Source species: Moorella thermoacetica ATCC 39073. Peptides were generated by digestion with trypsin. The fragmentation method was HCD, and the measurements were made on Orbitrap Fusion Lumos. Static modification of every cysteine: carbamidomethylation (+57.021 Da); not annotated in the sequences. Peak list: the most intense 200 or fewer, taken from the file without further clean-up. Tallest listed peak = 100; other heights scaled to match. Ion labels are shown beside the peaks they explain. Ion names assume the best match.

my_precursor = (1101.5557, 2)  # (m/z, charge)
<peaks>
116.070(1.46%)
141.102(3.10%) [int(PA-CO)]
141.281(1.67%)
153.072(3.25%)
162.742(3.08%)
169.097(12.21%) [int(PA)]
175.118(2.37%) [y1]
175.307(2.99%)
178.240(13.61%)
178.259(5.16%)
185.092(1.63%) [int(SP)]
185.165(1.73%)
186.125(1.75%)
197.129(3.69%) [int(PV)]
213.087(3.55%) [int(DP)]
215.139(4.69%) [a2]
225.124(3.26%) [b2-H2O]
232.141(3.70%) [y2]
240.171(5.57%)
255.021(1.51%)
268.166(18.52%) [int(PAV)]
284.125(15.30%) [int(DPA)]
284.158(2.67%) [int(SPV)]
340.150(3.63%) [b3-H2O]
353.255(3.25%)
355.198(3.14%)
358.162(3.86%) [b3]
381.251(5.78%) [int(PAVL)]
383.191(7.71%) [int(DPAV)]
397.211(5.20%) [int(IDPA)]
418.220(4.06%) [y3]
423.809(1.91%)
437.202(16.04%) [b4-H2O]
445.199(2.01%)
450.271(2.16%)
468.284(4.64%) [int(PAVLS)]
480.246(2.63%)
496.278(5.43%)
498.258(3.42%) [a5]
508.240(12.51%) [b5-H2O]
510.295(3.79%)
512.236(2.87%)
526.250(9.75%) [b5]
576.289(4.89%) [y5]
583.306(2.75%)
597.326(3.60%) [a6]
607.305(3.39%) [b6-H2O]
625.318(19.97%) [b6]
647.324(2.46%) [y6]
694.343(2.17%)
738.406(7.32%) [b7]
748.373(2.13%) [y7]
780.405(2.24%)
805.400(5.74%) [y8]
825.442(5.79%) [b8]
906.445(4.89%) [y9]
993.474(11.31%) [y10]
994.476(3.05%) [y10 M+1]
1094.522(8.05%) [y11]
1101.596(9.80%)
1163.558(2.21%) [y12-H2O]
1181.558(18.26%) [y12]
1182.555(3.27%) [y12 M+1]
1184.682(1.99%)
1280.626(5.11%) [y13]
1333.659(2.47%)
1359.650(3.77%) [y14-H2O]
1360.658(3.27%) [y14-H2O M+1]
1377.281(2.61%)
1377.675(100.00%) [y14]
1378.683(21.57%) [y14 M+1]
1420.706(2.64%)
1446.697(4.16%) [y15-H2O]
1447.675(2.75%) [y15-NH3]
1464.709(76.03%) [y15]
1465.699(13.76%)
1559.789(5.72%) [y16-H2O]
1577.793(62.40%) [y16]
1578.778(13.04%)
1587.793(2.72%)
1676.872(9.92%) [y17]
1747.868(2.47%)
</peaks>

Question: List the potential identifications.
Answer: EIDPAVLSPVSTSTGTASAWGR
Reliability: 99%

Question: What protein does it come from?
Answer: Electron transport complex subunit RsxB (rsxB_5, A0AAC9MTH0, Neomoorella thermoacetica), residues 373 to 394; the same sequence is also encoded elsewhere (other genes: 1).